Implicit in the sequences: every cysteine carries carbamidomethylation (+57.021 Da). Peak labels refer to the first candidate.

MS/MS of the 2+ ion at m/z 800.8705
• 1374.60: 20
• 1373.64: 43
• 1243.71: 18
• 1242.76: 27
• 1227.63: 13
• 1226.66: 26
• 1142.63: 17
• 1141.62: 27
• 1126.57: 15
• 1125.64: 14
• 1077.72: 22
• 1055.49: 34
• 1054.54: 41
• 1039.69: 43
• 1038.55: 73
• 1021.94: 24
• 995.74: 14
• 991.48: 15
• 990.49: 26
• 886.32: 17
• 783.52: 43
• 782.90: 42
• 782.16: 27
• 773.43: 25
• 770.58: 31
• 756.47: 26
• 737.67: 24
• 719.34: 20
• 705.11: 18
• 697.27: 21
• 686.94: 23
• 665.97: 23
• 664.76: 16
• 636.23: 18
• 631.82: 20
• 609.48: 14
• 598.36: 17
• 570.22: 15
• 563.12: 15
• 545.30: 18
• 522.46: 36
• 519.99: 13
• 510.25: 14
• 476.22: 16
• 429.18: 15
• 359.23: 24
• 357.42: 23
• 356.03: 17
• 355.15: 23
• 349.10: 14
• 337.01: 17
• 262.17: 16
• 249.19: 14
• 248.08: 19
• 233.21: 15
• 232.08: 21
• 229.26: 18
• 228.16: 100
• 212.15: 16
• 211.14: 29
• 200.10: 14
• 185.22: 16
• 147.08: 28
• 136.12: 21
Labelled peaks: 147.08 y1; 522.46 y4; 609.48 y5; 1038.55 y10; 519.99 y10^2; 1125.64 y11; 1226.66 y12; 1373.64 y13; 228.16 b2; 476.22 b4; 211.14 b2-NH3; 545.30 b5-H2O; 200.10 a2; 1039.69 y10 isotope; 1227.63 y12 isotope; 1374.60 y13 isotope
Assignment: VQM(ox)TSPSSTGSPMFK
ID confidence: firm, 99%
Mods: oxidation on M3 | Formula: C67H109N17O24S2 | Error: -0.5 ppm | Intensity explained: 33% | Protein match: Nuclear pore complex protein Nup153 (NUP153, P49790) | Position in protein: 512-526 | Order taken from the database: V1-Q2, P6-G10, P12-F14

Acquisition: Species sampled: Homo sapiens. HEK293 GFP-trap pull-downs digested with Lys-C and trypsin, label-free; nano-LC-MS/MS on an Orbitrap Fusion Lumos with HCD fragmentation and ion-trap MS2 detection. The protease here was trypsin. Instrument = Orbitrap Fusion Lumos. Expect fragment mass errors of up to 0.5 m/z.